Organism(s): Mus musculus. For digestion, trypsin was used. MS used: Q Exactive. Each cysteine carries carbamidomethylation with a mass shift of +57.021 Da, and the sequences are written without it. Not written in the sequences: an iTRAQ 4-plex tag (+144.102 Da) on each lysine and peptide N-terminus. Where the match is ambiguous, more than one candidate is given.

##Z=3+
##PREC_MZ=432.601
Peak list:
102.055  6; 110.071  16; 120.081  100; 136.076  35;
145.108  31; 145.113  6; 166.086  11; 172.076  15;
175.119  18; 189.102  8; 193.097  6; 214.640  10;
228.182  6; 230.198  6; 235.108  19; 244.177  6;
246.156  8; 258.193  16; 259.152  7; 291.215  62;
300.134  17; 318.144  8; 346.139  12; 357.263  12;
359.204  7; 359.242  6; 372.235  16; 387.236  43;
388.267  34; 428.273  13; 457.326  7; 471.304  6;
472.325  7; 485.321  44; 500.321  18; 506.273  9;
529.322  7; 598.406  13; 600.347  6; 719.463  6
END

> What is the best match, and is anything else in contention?
VIQIYFPK
Probability correct: 90%

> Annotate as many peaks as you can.
291.215 y_1, 388.267 y_2, 244.177 b_1, 357.263 b_2, 485.321 b_3, 598.406 b_4, 457.326 a_3, 120.081 imm(F), 136.076 imm(Y), 145.108 cleaved tag

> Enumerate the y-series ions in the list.
y1 and y2.

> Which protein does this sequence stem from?
Small ribosomal subunit protein mS22 (Mrps22, Q9CXW2), residues 191 to 198.

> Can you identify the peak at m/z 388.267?
The signal at m/z 388.267 corresponds to y_2, namely the last 2 residues (PK), charge 1+.